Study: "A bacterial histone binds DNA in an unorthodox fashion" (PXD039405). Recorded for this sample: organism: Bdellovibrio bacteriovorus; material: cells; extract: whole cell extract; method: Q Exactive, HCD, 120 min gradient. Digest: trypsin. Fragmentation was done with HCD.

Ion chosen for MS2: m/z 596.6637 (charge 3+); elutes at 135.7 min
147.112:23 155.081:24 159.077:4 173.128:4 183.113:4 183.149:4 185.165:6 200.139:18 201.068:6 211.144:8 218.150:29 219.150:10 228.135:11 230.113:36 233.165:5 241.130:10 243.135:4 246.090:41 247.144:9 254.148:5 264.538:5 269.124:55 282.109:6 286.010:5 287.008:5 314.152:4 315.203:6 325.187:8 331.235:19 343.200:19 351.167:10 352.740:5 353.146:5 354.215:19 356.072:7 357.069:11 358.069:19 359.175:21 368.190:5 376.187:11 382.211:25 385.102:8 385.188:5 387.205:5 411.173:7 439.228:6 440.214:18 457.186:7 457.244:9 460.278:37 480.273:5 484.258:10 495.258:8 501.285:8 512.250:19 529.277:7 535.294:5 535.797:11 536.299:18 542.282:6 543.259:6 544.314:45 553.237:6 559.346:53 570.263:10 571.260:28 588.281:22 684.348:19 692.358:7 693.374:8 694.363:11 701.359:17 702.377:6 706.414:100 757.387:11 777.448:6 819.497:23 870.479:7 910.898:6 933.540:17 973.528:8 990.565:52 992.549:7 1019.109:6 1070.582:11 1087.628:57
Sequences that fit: {"MNLSAALPGNLFVELAK": "near certain, 99%"}
Chemical formula: C81H134N20O23S
Share of listed intensity explained: 63%
Bond coverage: 13 of 16
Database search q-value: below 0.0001
Taxon: Bdellovibrio bacteriovorus
Neutral mass: 1786.969 Da
Order taken from the database: M1-N2, S4-A6
Peak labels: 147.112: y1; 155.081: internal PG; 159.077: internal SA; 183.149: internal LP-CO; 200.139: y2-H2O; 211.144: internal LP; 218.150: y2; 219.150: internal FV-CO; 228.135: internal NL; 230.113: internal SAA; 243.135: internal EL; 246.090: b2; 247.144: internal FV; 269.124: internal PGN; 331.235: y3; 343.200: internal LSAA; 359.175: b3; 376.187: internal FVE; 382.211: internal LPGN; 460.278: y4; 529.277: internal PGNLF; 535.797: y10-NH3 2+; 544.314: y10 2+; 559.346: y5; 571.260: b6-NH3; 588.281: b6; 701.359: b7; 706.414: y6; 819.497: y7; 933.540: y8; 973.528: y9-NH3; 990.565: y9; 1070.582: y10-NH3